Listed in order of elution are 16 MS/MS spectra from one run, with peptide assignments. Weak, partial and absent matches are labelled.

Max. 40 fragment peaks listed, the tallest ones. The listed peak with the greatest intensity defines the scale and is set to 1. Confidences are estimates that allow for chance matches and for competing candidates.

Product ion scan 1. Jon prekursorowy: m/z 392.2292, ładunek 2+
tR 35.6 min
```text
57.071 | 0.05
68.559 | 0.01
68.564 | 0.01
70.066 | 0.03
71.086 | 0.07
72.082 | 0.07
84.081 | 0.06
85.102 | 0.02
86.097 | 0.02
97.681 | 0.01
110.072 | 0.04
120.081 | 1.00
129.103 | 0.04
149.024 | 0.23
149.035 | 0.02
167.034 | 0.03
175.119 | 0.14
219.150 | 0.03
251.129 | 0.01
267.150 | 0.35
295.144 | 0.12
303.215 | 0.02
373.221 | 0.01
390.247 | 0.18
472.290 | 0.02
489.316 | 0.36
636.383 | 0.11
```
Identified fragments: none
Match: none found
Observed mass: 782.444 Da

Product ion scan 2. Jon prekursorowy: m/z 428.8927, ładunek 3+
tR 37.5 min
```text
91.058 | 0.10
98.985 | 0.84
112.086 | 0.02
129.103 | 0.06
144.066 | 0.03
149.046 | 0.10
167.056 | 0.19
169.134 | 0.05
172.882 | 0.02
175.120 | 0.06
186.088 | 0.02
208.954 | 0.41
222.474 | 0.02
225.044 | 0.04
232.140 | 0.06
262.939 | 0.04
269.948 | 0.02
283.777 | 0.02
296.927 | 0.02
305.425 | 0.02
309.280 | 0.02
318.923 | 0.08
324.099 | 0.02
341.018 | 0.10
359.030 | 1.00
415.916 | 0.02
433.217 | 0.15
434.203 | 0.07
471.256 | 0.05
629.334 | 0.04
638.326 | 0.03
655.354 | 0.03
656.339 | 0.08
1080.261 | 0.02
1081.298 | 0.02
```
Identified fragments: none
Match: no confident match
Observed mass: 1283.656 Da

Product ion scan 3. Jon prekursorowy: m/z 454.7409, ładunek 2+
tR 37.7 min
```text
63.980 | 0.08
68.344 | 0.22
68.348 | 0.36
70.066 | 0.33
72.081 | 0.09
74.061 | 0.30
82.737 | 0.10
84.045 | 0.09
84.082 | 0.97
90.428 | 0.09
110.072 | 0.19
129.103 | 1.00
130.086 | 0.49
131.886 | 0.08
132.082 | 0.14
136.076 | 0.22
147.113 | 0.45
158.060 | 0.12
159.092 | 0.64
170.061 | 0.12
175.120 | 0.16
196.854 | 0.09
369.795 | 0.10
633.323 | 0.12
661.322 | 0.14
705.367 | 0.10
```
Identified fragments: none
Match: unknown
Observed mass: 907.467 Da

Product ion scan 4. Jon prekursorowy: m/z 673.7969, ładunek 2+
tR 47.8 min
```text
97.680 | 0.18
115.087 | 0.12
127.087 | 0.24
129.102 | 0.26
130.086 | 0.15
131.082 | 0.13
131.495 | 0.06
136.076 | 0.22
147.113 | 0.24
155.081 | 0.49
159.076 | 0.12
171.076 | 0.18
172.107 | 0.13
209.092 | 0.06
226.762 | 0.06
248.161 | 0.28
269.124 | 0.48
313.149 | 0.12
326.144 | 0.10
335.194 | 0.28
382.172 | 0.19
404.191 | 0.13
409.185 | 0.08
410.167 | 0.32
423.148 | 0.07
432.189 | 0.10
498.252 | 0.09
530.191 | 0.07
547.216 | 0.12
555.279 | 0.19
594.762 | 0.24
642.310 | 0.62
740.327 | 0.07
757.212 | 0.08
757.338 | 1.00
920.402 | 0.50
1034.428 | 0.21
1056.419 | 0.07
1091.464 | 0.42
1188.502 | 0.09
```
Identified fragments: none
Match: not identified
Observed mass: 1345.579 Da

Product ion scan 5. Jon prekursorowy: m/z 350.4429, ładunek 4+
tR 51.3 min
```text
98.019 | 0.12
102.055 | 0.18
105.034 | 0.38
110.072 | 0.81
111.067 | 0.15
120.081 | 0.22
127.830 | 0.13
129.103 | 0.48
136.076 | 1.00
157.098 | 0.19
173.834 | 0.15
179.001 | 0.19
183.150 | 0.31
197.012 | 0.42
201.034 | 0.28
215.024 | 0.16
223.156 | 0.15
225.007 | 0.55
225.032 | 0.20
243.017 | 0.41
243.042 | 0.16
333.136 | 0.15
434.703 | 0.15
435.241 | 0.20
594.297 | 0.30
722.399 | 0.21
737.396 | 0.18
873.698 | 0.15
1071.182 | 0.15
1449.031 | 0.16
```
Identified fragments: none
Match: unknown
Observed mass: 1397.742 Da

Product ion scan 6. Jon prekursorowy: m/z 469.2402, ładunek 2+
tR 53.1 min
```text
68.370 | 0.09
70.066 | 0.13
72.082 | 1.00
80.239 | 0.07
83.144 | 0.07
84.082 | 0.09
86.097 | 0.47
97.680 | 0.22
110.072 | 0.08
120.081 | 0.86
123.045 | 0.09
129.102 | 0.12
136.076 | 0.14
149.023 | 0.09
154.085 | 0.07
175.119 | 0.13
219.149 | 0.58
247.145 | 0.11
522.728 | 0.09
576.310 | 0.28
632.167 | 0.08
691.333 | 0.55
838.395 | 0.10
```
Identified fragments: none
Match: no peptide assigned
Observed mass: 936.466 Da

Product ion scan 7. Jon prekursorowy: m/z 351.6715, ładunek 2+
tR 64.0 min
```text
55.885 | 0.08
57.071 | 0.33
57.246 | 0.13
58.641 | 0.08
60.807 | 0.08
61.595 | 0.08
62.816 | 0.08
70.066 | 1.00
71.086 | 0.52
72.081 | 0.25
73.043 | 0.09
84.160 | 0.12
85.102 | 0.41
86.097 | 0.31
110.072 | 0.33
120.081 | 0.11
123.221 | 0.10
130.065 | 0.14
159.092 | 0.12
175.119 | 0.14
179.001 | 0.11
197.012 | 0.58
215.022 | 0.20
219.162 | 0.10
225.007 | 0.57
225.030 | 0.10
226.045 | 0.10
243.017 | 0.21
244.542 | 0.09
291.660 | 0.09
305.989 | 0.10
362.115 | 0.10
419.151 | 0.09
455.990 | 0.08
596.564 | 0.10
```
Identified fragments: none
Match: no reliable match
Observed mass: 701.328 Da

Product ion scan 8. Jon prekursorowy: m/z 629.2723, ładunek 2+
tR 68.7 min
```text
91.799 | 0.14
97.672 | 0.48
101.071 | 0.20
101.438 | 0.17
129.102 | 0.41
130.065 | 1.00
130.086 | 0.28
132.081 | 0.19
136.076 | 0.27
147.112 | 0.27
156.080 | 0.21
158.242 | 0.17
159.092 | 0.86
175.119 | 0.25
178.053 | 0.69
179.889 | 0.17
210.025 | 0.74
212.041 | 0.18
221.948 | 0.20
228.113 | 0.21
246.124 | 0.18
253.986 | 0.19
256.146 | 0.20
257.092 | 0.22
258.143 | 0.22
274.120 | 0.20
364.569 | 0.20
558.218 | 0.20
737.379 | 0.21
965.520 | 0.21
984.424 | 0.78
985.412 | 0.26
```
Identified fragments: none
Match: no confident match
Observed mass: 1256.530 Da

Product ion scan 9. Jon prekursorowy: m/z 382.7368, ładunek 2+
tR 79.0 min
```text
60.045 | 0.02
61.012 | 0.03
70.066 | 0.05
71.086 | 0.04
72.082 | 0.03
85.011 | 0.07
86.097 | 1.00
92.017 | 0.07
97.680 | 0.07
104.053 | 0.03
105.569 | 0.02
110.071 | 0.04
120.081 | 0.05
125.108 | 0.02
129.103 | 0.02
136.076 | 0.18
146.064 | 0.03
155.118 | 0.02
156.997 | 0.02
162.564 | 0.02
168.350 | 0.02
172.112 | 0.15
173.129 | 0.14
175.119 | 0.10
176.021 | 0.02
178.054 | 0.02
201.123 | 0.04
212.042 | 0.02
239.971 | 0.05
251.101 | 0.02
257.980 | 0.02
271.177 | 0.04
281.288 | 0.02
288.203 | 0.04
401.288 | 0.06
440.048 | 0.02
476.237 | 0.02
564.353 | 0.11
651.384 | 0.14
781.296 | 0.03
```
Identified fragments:
imm V	72.082
imm F	120.081
y1-H2O	129.103
y2-NH3	201.123
Match: KAVFTAK
ID confidence: 35%
Not ruled out: another sequence or form (65%)
Observed mass: 763.459 Da

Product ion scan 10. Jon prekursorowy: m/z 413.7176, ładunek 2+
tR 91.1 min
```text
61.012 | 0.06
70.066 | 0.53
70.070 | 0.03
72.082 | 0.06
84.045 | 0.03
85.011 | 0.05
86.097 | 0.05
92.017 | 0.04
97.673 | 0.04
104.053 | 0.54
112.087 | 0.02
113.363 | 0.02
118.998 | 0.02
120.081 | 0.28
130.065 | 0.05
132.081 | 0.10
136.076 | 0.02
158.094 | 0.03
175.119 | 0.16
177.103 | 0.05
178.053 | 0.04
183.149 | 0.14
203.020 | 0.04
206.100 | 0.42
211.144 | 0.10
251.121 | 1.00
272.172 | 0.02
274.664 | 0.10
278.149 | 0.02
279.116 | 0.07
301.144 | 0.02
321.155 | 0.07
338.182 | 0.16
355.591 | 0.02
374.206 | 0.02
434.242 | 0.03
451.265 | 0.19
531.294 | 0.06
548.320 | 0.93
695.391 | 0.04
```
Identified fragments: none
Match: not identified
Observed mass: 825.421 Da

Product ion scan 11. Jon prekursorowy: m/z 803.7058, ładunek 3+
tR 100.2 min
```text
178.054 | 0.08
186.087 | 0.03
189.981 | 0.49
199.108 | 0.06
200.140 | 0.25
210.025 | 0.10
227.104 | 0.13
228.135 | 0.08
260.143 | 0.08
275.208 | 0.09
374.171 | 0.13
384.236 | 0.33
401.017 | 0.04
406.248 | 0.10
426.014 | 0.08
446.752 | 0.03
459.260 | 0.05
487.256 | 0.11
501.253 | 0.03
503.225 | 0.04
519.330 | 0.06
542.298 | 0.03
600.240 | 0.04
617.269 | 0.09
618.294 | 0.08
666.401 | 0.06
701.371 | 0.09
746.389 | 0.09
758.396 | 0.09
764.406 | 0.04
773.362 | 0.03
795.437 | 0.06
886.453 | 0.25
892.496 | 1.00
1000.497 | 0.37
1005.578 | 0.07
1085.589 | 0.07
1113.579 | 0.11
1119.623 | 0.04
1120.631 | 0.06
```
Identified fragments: none
Match: no confident match
Observed mass: 2408.096 Da

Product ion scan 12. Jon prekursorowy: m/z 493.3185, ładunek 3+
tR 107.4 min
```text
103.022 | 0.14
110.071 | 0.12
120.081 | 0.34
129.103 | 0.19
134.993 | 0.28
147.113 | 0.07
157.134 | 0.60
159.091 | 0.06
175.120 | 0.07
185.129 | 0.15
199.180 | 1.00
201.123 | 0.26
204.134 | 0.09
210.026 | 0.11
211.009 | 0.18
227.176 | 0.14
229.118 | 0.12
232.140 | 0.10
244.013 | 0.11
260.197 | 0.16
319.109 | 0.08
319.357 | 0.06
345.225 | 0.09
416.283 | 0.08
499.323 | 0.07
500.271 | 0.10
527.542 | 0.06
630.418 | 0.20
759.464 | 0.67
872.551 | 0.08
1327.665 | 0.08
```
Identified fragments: none
Match: unidentified
Observed mass: 1476.934 Da

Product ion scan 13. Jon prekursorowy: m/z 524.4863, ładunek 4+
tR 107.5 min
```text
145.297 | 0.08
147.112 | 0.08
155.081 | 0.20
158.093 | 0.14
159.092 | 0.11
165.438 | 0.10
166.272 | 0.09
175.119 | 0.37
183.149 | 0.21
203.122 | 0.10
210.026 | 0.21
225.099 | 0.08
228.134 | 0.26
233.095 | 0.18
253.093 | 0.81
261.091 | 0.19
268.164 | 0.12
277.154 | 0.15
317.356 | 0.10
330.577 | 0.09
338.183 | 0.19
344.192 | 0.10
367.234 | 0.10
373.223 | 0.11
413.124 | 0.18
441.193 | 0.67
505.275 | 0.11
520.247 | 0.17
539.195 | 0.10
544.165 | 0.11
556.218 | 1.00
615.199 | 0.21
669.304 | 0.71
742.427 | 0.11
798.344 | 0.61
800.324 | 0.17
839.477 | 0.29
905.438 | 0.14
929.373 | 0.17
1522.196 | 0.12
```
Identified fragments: none
Match: unknown
Observed mass: 2093.916 Da

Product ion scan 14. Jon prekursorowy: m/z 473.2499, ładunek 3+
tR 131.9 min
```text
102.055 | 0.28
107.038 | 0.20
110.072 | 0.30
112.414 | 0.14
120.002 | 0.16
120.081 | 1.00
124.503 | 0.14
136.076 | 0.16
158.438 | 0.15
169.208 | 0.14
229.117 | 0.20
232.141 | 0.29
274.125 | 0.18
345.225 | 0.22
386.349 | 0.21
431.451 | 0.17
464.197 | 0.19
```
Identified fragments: none
Match: none found
Observed mass: 1416.728 Da

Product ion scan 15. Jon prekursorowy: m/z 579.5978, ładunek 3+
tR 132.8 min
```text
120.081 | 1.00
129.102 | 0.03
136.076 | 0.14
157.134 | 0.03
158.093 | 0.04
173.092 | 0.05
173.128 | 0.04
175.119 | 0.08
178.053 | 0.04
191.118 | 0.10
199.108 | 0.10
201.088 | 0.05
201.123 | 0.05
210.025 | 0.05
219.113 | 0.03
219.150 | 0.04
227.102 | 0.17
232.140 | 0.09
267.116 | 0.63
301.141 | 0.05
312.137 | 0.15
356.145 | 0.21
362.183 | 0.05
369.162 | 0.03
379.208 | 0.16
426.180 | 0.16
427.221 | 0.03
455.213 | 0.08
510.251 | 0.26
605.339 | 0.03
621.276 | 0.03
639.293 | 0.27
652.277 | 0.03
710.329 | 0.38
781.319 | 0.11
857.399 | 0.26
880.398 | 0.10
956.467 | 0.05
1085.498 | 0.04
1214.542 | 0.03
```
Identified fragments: none
Match: unassigned
Observed mass: 1735.772 Da

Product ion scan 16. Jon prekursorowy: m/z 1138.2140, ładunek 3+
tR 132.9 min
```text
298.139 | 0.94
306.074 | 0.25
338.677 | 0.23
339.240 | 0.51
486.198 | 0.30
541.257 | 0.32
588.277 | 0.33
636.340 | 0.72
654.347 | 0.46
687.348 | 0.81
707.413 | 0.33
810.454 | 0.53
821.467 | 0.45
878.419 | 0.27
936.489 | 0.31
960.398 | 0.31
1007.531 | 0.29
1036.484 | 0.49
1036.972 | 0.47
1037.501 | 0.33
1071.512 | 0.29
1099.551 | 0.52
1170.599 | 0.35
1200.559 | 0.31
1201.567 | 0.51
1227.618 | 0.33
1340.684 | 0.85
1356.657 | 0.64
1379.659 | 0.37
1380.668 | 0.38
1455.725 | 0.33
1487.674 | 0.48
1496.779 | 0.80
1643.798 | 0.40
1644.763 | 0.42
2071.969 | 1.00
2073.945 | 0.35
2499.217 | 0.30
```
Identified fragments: none
Match: not identified
Observed mass: 3411.620 Da
A peptide near this m/z would explain some peaks: IGPVGTEPTQFNVPAEMGMVEQYDNLQYKR (3+, m/z 1137.88): b7 654.347, y6 821.467, y7 936.489, y8 1099.551, y9 1227.618, b13 1340.684, y10 1356.657, y11 1455.725, y17 2071.969

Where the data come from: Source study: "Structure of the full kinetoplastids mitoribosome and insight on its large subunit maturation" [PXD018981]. The study covers Leishmania tarentolae and Trypanosoma cruzi cruzi. Digestion enzyme: trypsin. Recorded on Q Exactive.